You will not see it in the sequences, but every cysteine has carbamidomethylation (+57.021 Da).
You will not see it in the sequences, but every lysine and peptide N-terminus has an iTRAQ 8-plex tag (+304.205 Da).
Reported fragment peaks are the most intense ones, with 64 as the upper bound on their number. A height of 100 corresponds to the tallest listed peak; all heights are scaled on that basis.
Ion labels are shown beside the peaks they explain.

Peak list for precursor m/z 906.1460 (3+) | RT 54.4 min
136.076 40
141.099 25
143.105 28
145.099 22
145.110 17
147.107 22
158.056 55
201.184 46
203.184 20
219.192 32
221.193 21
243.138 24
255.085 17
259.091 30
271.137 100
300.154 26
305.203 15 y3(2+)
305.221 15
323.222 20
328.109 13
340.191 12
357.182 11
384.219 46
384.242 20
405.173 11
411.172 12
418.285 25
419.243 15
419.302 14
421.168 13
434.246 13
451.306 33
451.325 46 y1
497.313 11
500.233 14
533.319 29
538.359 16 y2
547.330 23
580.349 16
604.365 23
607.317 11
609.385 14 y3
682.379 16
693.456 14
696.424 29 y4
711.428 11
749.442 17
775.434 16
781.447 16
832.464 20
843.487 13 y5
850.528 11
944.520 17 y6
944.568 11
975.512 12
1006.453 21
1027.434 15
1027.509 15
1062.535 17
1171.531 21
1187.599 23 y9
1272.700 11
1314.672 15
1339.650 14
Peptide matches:
1. QDDERNLILQGDATFSASK (confidence 0.65)
Precursor neutral mass: 2715.416 Da

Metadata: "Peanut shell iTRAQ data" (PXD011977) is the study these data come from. The sample was obtained from Arachis hypogaea. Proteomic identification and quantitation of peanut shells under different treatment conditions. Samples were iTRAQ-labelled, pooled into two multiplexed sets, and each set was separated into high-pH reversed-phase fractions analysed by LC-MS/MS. Experimental condition: run type: fraction series; material: shell; extract: high-pH reversed-phase peptide fraction; itraq channels: mixed treatment conditions. The digest was prepared with trypsin. Run on TripleTOF 5600.